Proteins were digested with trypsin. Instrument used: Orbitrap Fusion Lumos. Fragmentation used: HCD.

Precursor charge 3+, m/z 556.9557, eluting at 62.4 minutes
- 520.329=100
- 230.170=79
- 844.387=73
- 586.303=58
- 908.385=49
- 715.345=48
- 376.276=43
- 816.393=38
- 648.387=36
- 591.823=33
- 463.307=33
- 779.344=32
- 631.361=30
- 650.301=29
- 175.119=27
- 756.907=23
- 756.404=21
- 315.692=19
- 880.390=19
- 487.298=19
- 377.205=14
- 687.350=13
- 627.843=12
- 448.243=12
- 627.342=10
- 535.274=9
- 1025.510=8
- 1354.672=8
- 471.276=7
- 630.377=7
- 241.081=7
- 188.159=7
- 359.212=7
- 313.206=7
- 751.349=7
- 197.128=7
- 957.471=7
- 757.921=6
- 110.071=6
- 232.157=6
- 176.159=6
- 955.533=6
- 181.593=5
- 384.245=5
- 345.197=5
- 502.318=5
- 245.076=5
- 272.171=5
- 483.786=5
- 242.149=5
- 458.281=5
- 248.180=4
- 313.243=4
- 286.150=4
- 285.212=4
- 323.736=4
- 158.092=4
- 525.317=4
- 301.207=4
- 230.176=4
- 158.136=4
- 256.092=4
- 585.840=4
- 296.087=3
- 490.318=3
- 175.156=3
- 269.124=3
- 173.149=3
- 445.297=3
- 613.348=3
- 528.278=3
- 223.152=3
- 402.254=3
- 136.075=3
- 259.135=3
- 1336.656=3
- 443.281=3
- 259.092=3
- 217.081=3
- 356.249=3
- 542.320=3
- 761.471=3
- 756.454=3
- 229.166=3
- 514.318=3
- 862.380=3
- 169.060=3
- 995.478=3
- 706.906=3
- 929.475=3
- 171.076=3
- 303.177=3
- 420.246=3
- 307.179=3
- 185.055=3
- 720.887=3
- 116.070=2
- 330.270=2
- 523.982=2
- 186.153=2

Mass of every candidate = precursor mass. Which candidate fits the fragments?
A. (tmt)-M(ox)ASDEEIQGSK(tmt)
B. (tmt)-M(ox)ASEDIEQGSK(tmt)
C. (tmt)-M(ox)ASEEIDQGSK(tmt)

A fits best.

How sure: confident
Ions assigned:
223.152  y2-H2O²⁺
230.170  whole tag
232.157  y2²⁺
315.692  y4-H2O²⁺
376.276  y1
377.205  b1
384.245  b2-CH4SO
420.246  a2
445.297  y2-H2O
448.243  b2
463.307  y2
471.276  b3-CH4SO
502.318  y3-H2O
520.329  y3
535.274  b3
586.303  b4-CH4SO
630.377  y4-H2O
631.361  y4-NH3
648.387  y4
650.301  b4
715.345  b5-CH4SO
751.349  a5
761.471  y5
779.344  b5
844.387  b6-CH4SO
880.390  a6
908.385  b6
957.471  b7-CH4SO